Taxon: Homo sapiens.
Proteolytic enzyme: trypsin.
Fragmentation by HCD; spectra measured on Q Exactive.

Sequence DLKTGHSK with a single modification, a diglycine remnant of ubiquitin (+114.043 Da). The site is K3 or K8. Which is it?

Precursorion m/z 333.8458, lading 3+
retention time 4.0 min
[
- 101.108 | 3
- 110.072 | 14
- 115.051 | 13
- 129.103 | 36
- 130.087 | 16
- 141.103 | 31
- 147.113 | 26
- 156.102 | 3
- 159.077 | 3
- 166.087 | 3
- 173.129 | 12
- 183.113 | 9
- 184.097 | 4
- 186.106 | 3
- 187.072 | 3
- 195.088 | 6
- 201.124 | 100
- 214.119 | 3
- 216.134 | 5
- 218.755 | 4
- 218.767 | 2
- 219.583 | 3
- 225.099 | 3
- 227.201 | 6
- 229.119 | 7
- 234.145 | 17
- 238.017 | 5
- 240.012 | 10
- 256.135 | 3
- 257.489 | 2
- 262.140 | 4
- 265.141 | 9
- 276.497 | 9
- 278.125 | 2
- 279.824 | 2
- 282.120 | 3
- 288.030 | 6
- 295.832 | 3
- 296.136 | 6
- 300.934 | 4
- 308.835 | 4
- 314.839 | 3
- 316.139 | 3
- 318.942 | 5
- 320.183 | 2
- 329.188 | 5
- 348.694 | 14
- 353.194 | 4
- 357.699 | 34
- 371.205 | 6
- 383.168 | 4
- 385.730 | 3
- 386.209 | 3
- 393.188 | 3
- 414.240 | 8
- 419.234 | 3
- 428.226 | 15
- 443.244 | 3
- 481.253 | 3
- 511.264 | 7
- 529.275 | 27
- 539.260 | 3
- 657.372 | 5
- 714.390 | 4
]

The answer is K3, corresponding to DLK(+114.04)TGHSK. K3 fits y1+ at 147.113, y2+ at 234.145 and y5+ at 529.275; the alternative, K8, fails to.

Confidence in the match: very high
Identified fragments:
y1+ +K 147.113
y2+ +S 234.145
y3+ +H 371.205
y3++ 186.106
y4+ +G 428.226
y5+ +T 529.275
y5++ 265.141
y6++ +K(+114.04) 386.209
b2+ +DL 229.119
y1-H2O+ 129.103
y1-NH3+ 130.087
y2-H2O+ 216.134
y3-H2O+ 353.194
y5-H2O+ 511.264
y5-H2O++ 256.135
a2+ 201.124
int(TG) 159.077
int(GH) 195.088
int(HS) 225.099
int(TGH-H2O) 278.125
int(GHS) 282.120
int(TGH) 296.136
int(TGHS) 383.168
immonium K 101.108
immonium H 110.072